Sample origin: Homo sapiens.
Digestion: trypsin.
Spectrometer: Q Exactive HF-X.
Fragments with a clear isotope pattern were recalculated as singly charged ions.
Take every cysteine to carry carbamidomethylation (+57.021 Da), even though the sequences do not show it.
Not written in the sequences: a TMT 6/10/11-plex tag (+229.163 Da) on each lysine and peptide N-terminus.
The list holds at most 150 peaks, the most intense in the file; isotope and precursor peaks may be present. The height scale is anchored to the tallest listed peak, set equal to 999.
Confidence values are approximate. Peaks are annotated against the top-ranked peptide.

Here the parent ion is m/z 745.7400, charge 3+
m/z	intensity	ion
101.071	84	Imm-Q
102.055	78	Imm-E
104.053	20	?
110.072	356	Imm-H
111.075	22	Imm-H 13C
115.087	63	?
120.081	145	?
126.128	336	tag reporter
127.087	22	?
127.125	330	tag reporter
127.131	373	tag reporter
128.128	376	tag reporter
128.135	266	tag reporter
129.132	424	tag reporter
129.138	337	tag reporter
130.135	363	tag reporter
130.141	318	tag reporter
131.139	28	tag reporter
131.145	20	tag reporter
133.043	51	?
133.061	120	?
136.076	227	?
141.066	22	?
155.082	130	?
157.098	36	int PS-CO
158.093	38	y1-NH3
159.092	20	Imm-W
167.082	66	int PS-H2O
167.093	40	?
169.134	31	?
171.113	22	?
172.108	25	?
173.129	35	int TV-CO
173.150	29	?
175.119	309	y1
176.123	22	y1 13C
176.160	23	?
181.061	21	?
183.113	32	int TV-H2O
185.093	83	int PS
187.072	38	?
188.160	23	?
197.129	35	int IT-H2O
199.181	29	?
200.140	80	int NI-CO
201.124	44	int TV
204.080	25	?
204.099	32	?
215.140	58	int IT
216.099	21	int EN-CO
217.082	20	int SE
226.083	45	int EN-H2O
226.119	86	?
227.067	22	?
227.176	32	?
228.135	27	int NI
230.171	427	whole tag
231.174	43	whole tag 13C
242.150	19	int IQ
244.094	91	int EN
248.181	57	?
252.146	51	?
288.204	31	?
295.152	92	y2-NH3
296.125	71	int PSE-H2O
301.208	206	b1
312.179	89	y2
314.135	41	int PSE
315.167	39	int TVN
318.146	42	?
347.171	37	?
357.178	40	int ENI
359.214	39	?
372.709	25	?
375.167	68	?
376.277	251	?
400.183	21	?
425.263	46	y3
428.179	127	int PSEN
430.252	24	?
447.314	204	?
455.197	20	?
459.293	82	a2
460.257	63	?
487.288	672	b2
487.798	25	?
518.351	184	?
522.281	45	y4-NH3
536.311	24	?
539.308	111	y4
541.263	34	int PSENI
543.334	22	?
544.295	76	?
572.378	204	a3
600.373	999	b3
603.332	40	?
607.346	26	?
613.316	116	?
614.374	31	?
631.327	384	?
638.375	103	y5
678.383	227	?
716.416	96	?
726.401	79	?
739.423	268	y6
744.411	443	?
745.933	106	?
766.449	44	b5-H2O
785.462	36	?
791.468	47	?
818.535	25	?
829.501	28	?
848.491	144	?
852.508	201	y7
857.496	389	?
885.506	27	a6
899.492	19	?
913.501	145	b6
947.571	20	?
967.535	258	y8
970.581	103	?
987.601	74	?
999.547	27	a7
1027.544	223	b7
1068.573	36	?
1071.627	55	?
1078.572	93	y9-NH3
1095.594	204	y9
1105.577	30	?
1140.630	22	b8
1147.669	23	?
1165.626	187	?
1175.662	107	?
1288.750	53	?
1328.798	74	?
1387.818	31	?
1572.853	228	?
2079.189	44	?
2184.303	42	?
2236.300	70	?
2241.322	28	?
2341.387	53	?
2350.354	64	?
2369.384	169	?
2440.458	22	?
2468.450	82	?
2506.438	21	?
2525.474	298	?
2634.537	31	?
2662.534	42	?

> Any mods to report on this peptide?
No reportable modification.

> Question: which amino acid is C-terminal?
Arginine [R].

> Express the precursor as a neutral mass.
Take the m/z, subtract 1.00728, multiply what remains by 3, and you get 2234.198 Da.

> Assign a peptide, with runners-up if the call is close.
- AWIPSENIQDITVNIHR (confidence 0.99)

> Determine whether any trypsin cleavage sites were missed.
Zero.

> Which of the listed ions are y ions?
y1, y2, y3, y4, y5, y6, y7, y8 and y9.

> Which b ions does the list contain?
b1, b2, b3, b6, b7 and b8.

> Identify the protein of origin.
Zinc finger MYND domain-containing protein 11 (ZMYND11, Q15326), residues 318 to 334.